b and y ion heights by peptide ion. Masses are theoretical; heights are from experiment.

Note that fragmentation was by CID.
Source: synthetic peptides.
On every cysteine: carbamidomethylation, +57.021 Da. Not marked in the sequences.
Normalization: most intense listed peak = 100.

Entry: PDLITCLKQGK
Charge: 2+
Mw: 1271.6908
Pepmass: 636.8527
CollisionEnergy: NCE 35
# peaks
• 204.134 4.76% <y2>
• 213.087 33.33% <b2>
• 287.190 1.19% <y5^2>
• 326.171 54.79% <b3>
• 332.193 11.90% <y3>
• 417.729 9.52% <y7^2>
• 439.255 16.66% <b4>
• 460.288 21.42% <y4>
• 471.260 2.38% <b8^2>
• 474.271 7.14% <y8^2>
• 530.813 66.65% <y9^2>
• 535.289 3.57% <b9^2>
• 540.303 9.52% <b5>
• 563.800 11.90% <b10^2>
• 573.372 21.42% <y5>
• 588.326 42.85% <y10^2>
• 700.333 4.76% <b6>
• 733.403 26.20% <y6>
• 813.417 10.71% <b7>
• 834.450 100.00% <y7>
• 941.512 14.28% <b8>
• 947.534 27.39% <y8>
• 1060.618 14.28% <y9>
• 1069.571 14.28% <b9>
• 1126.593 10.71% <b10>
• 1175.645 2.38% <y10>

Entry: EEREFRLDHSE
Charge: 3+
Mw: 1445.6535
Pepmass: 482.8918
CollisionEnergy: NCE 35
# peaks
• 148.060 5.46% <y1>
• 235.092 38.19% <y2>
• 372.151 5.46% <y3>
• 378.685 16.37% <y6^2>
• 415.194 9.09% <b3>
• 424.206 34.55% <b6^2>
• 452.220 89.12% <y7^2>
• 516.741 9.09% <y8^2>
• 538.262 81.84% <b8^2>
• 544.236 78.20% <b4>
• 594.791 5.46% <y9^2>
• 600.262 5.46% <y5>
• 606.791 100.00% <b9^2>
• 650.307 40.01% <b10^2>
• 659.313 25.47% <y10^2>

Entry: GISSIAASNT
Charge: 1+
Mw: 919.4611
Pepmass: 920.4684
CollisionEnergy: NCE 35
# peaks
• 458.261 4.39% <b5>
• 463.215 8.79% <y5>
• 529.298 7.69% <b6>
• 576.299 4.39% <y6>
• 600.335 29.66% <b7>
• 663.331 3.30% <y7>
• 687.367 29.66% <b8>
• 750.363 10.99% <y8>
• 801.410 100.00% <b9>

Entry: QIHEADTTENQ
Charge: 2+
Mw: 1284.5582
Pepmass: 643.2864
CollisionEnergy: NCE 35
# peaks
• 261.119 40.55% <y2>
• 379.209 2.70% <b3>
• 390.162 8.11% <y3>
• 448.709 2.70% <b8^2>
• 491.210 21.62% <y4>
• 508.251 2.70% <b4>
• 513.230 13.51% <b9^2>
• 570.252 45.95% <b10^2>
• 579.289 67.58% <b5>
• 592.257 18.92% <y5>
• 694.315 16.21% <b6>
• 707.284 8.11% <y6>
• 778.321 21.62% <y7>
• 795.363 24.33% <b7>
• 896.411 27.03% <b8>
• 1025.453 100.00% <b9>
• 1044.423 5.40% <y9>
• 1139.496 56.74% <b10>

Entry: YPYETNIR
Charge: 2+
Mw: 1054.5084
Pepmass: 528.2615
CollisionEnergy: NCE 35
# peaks
• 261.123 12.00% <b2>
• 288.203 2.00% <y2>
• 398.203 9.00% <y6^2>
• 402.246 3.00% <y3>
• 424.187 5.00% <b3>
• 446.730 100.00% <y7^2>
• 503.294 22.00% <y4>
• 553.229 5.00% <b4>
• 632.336 21.00% <y5>
• 795.400 52.00% <y6>
• 881.404 1.00% <b7>
• 892.452 10.00% <y7>

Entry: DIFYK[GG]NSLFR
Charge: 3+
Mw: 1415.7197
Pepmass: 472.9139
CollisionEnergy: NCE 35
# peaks
• 175.119 1.00% <y1>
• 229.118 18.01% <b2>
• 261.655 2.00% <y4^2>
• 318.677 1.00% <y5^2>
• 322.187 6.00% <y2>
• 376.187 4.00% <b3>
• 391.198 3.00% <b5^2>
• 435.271 6.00% <y3>
• 439.746 7.00% <y6^2>
• 448.219 2.00% <b6^2>
• 491.735 2.00% <b7^2>
• 521.277 17.00% <y7^2>
• 522.303 4.00% <y4>
• 539.250 3.00% <b4>
• 548.277 2.00% <b8^2>
• 594.812 100.00% <y8^2>
• 636.346 4.00% <y5>
• 651.354 2.00% <y9^2>

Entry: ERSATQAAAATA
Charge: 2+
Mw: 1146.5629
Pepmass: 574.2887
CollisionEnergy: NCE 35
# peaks
• 191.103 8.00% <y2>
• 262.140 4.00% <y3>
• 333.177 2.00% <y4>
• 404.214 2.00% <y5>
• 408.204 3.00% <b8^2>
• 444.220 18.99% <b4>
• 475.251 2.00% <y6>
• 479.241 43.99% <b10^2>
• 529.765 100.00% <b11^2>
• 545.268 4.00% <b5>
• 673.326 4.00% <b6>
• 744.363 7.00% <b7>
• 815.401 16.00% <b8>
• 886.438 18.99% <b9>
• 957.475 36.01% <b10>

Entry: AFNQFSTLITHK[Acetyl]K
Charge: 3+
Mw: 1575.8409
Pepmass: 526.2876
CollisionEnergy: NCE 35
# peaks
• 219.113 6.00% <b2>
• 227.642 2.00% <y3^2>
• 441.774 1.00% <y7^2>
• 454.277 1.00% <y3>
• 461.214 1.00% <b4>
• 485.290 4.00% <y8^2>
• 555.325 2.00% <y4>
• 558.824 9.00% <y9^2>
• 622.854 8.00% <y10^2>
• 679.875 100.00% <y11^2>
• 753.409 5.00% <y12^2>

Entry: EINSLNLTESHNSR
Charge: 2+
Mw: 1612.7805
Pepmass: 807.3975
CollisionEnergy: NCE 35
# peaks
• 243.134 1.41% <b2>
• 262.151 2.82% <y2>
• 357.177 2.82% <b3>
• 376.194 14.09% <y3>
• 444.209 7.04% <b4>
• 472.233 2.82% <y8^2>
• 513.253 21.13% <y4>
• 529.255 5.63% <y9^2>
• 557.293 5.63% <b5>
• 585.797 2.82% <y10^2>
• 600.285 61.96% <y5>
• 629.313 14.09% <y11^2>
• 671.336 5.63% <b6>
• 676.826 1.41% <b12^2>
• 686.334 54.93% <y12^2>
• 720.342 2.82% <b13^2>
• 729.327 39.43% <y6>
• 742.876 9.86% <y13^2>
• 784.420 15.49% <b7>
• 830.375 80.27% <y7>
• 885.468 4.23% <b8>
• 943.459 40.84% <y8>
• 1014.510 8.45% <b9>
• 1057.502 100.00% <y9>
• 1101.542 2.82% <b10>
• 1170.586 15.49% <y10>
• 1238.601 7.04% <b11>
• 1257.618 11.27% <y11>
• 1352.644 7.04% <b12>
• 1371.661 4.23% <y12>
• 1439.676 4.23% <b13>

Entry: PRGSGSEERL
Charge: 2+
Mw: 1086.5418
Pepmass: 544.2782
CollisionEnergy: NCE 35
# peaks
• 228.122 2.00% <b5^2>
• 254.161 15.00% <b2>
• 271.638 4.00% <b6^2>
• 288.203 20.00% <y2>
• 398.215 2.00% <b4>
• 400.680 5.00% <b8^2>
• 417.246 81.98% <y3>
• 455.236 7.00% <b5>
• 478.731 29.00% <b9^2>
• 495.752 16.00% <y9^2>
• 633.320 2.00% <y5>
• 671.311 100.00% <b7>
• 690.342 4.00% <y6>
• 777.374 3.00% <y7>
• 800.353 28.00% <b8>
• 834.395 40.99% <y8>

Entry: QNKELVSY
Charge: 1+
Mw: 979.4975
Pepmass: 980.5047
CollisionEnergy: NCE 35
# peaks
• 368.182 2.00% <y3>
• 481.266 2.00% <y4>
• 500.246 25.00% <b4>
• 610.308 3.00% <y5>
• 613.330 37.01% <b5>
• 712.399 85.01% <b6>
• 738.403 1.00% <y6>
• 799.431 100.00% <b7>